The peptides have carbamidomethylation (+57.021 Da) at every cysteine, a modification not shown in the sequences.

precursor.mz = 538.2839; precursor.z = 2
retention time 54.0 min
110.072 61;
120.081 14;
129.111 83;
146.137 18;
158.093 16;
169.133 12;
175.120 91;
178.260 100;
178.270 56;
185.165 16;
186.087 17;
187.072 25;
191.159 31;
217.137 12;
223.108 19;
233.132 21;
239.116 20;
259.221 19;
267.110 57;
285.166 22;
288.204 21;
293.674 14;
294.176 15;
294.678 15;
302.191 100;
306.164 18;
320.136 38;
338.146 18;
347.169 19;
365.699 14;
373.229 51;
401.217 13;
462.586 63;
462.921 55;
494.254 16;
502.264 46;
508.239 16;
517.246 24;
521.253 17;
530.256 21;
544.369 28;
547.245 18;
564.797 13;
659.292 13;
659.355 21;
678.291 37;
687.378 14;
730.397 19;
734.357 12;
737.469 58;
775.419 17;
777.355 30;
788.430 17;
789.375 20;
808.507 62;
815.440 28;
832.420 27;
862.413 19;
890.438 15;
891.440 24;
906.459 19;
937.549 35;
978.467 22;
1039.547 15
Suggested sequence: M(ox)IQAQLAER
Certainty: 90%
Lower-ranked matches: n/a
PTMs: oxidation on M1 | Molecular formula: C44H78N14O15S | Theoretical neutral mass: 1074.5492 Da | Matched intensity: 9% | Backbone bonds with an ion: 3 of 8 | Source protein: Bifunctional protein PutA (putA, Q2JYR2) | Protein positions: 791-799 | Measured neutral mass: 1074.553 Da
Matched peaks: y(1) +R at 175.12, y(6) at 687.38, y(7) +Q at 815.44, y(1)-NH3 at 158.09, a(2) at 233.13
Probably mixed in: HEAPPVGVLR, 2+, precursor 537.81. Ions: b(2) at 267.11, y(2) at 288.20, b(3) at 338.15, y(7) at 737.47, y(8) at 808.51, y(9) at 937.55

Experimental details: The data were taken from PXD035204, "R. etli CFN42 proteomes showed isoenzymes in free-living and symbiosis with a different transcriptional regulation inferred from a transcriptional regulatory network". Organism: Rhizobium etli CFN 42. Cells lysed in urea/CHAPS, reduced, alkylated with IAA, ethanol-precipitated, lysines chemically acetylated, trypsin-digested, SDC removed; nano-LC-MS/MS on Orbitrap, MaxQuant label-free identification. Protease for the digest: trypsin. Mass spectrometer: LTQ. Fragmentation method: HCD.